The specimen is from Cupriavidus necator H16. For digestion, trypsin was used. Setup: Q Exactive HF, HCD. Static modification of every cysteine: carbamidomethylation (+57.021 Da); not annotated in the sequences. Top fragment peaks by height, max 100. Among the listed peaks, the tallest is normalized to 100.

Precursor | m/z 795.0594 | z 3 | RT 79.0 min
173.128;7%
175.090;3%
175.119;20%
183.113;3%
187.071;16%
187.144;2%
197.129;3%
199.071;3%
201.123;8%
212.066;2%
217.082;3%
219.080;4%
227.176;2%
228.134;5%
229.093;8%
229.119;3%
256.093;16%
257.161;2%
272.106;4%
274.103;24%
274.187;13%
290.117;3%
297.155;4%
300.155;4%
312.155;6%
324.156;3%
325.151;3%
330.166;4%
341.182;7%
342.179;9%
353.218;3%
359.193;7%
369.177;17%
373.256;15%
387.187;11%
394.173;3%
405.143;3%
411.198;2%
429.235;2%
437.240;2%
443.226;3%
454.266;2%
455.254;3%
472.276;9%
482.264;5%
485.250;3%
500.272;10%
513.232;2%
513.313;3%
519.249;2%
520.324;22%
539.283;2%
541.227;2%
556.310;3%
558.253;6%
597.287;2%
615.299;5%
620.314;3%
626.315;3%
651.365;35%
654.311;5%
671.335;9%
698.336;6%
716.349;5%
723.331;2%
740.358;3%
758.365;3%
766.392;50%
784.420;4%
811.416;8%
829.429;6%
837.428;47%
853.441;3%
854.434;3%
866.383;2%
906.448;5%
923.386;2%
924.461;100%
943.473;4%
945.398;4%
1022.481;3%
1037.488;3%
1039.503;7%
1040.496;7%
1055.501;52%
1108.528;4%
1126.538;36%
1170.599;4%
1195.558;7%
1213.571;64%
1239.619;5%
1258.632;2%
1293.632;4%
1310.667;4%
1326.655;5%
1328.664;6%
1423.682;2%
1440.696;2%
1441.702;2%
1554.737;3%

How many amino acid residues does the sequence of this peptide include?
Length: 22 residues.

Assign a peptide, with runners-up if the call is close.
GESLLDTINNLSAMSADMFVVR, 99%

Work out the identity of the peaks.
- 175.119: y1
- 274.187: y2
- 373.256: y3
- 520.324: y4
- 651.365: y5
- 766.392: y6
- 837.428: y7
- 924.461: y8
- 1055.501: y9
- 1126.538: y10
- 1213.571: y11
- 1326.655: y12
- 1440.696: y13
- 1554.737: y14
- 187.071: b2
- 274.103: b3
- 387.187: b4
- 500.272: b5
- 615.299: b6
- 716.349: b7
- 829.429: b8
- 943.473: b9
- 1170.599: b11
- 1328.664: b13
- 257.161: y2-NH3
- 906.448: y8-H2O
- 1037.488: y9-H2O
- 519.249: y9-H2O 2+
- 1108.528: y10-H2O
- 1195.558: y11-H2O
- 1423.682: y13-NH3
- 256.093: b3-H2O
- 369.177: b4-H2O
- 482.264: b5-H2O
- 597.287: b6-H2O
- 698.336: b7-H2O
- 811.416: b8-H2O
- 1039.503: b10-H2O
- 1040.496: b10-NH3
- 1239.619: b12-H2O
- 1310.667: b13-H2O
- 1441.702: b14-H2O
- 359.193: a4
- 472.276: a5
- 173.128: int(SL-CO)
- 183.113: int(SL-H2O)
- 199.071: int(ES-H2O)
- 201.123: int(SL)
- 217.082: int(ES)
- 219.080: int(MS)
- 227.176: int(LL)
- 228.134: int(IN)
- 229.093: int(NN)
- 229.119: int(LD)
- 272.106: int(SAM-H2O)
- 290.117: int(SAM)
- 312.155: int(ESL-H2O)
- 330.166: int(ESL)
- 342.179: int(INN)
- 405.143: int(MSAD)
- 429.235: int(SLLD)
- 443.226: int(TINN)